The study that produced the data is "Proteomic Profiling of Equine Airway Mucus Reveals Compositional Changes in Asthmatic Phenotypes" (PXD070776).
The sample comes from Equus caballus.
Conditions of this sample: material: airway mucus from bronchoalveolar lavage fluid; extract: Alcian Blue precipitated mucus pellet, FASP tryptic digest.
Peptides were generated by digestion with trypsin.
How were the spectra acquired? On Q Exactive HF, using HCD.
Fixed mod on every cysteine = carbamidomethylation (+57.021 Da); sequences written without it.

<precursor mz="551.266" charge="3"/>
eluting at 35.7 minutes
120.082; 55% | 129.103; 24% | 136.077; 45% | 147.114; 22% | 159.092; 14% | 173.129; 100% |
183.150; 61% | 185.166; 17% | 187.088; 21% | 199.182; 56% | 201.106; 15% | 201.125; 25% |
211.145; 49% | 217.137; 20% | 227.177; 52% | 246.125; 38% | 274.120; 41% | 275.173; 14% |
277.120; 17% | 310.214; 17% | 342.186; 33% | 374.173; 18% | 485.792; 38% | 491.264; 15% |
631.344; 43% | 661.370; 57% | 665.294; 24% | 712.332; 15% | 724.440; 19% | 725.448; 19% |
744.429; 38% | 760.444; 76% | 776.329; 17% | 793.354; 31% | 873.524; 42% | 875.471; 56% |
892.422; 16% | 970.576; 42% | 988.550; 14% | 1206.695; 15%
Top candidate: SWFEPLVQDM[+15.9949]QQK [confident]
Theoretical neutral mass: 1650.7712 Da; Intensity explained: 25%; Bond coverage: 6 of 12; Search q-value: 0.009; Source protein: Apolipoprotein E (APOE, F6VBP9); Location: 267-279; Stretches of unproven order: S1-W2, F3-L6, D9-Q11
Ion assignments:
| m/z | ion |
|---|---|
| 120.082 | Imm-F |
| 274.120 | b2 |
| 246.125 | a2 |
| 793.354 | y6 |
| 129.103 | y1-H2O |
| 665.294 | y5 |
| 147.114 | y1 |
| 374.173 | int FEP |
| 776.329 | y6-NH3 |
| 310.214 | int PLV |
| 892.422 | y7 |
| 275.173 | y2 |
| 159.092 | Imm-W |